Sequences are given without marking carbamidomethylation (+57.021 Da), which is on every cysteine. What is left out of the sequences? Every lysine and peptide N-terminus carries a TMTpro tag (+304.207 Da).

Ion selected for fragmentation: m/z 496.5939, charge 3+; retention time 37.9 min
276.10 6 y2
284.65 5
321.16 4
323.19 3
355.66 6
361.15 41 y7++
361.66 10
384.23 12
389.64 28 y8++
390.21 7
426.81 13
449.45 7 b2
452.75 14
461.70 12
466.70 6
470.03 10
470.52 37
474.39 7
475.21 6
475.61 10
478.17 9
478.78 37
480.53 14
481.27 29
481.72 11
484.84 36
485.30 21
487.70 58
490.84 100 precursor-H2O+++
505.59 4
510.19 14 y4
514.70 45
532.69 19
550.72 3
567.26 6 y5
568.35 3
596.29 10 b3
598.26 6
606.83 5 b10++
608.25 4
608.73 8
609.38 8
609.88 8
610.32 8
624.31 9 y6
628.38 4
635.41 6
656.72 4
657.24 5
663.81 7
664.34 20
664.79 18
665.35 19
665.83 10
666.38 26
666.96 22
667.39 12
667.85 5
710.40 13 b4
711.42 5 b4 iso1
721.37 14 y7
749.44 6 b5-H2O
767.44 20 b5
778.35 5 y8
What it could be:
#1 GSFNGPGGPHTR	0.99
Modified residues: only the fixed ones | Elemental formula: C58[13C]7H99N19[15N]2O19 | Precursor mass error: -0.2 ppm | Explained intensity: 31% | Bonds covered: 8 of 11 | Source protein: Peptidase M6-like domain-containing protein (KY5_8028c, A0A291QND1) | Organism: Streptomyces formicae | Observed mass: 1486.760 Da

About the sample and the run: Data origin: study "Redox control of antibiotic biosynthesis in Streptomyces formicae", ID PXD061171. The sample was obtained from Streptomyces formicae. Protein digestion was performed with trypsin. The fragmentation method was CID, and the measurements were made on Orbitrap Eclipse. Fragment m/z values are accurate only to about 0.5.